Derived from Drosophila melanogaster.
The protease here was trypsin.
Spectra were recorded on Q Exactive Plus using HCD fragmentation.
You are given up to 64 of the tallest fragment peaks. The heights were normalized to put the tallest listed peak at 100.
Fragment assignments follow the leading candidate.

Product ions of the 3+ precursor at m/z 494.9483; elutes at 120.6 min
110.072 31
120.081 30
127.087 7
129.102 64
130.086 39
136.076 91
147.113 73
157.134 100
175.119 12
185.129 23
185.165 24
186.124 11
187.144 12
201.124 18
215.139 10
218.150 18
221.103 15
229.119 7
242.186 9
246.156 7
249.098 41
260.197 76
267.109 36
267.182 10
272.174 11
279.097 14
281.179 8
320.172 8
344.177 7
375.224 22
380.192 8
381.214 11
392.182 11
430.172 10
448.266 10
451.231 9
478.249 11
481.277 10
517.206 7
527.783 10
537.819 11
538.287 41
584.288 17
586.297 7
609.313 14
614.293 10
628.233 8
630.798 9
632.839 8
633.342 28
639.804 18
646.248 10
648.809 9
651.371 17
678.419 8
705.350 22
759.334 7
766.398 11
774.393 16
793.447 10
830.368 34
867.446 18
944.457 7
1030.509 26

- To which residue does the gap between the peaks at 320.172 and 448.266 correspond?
  The match is lysine (K): gap 128.094, residue mass 128.095.

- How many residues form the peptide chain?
  Its length is 12 residues.

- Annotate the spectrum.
  y1 +K 147.113, y2 +A 218.150, y3 +Y 381.214, y6 +ALL 678.419, y7 +D 793.447, b2 +RY 320.172, b3 +K 448.266, b4²⁺ +L 281.179, y1-H2O 129.102, y1-NH3 130.086, y2-NH3 201.124, b4-H2O²⁺ 272.174, imm(Y) 136.076

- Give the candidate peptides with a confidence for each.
  RYKLEDALLYAK - near certain
Probable second peptide in the scan: ALEHYTDLYDIK, 3+, precursor 494.25. Ions: b2 185.129, y2 260.197, y3 375.224, b4 451.231, y4 538.287, b5 614.293, y5 651.371, y6 766.398, b7 830.368, y7 867.446, y8 1030.509